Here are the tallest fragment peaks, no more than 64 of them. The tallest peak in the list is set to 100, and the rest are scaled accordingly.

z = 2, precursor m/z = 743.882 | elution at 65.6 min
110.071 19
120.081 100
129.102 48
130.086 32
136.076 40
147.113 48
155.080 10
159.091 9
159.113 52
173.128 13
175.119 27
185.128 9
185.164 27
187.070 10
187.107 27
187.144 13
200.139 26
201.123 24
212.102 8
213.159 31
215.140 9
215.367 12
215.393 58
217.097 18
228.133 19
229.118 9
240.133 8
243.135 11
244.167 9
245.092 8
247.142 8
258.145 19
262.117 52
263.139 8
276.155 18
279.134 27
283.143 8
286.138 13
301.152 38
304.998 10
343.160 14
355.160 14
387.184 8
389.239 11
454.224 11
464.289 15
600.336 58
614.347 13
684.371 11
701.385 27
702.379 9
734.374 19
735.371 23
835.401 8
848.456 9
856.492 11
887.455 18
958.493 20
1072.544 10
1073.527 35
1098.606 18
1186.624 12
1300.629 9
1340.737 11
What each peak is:
- y_1 +K, 147.113
- y_5, 600.336
- y_6 +T, 701.385
- y_7 +W, 887.455
- y_8 +A, 958.493
- y_9 +D, 1073.527
- y_10 +L, 1186.624
- y_11 +N, 1300.629
- b_2 +SV, 187.107
- b_3 +N, 301.152
- y_1-H2O, 129.102
- y_1-NH3, 130.086
- b_3-H2O, 283.143
- a_2, 159.113
- parent-NH3++, 735.371
- NLD internal, 343.160
- PEQ internal, 355.160
- imm(W), 159.091
Best hit: SVNLDAWTPEQVK - 99%
Calculated monoisotopic mass: 1485.7464 Da
Share of listed intensity explained: 37%
Cleavages seen: 8 of 12

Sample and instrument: Protease used: trypsin. The spectra come from Q Exactive HF-X, and fragmentation was by HCD.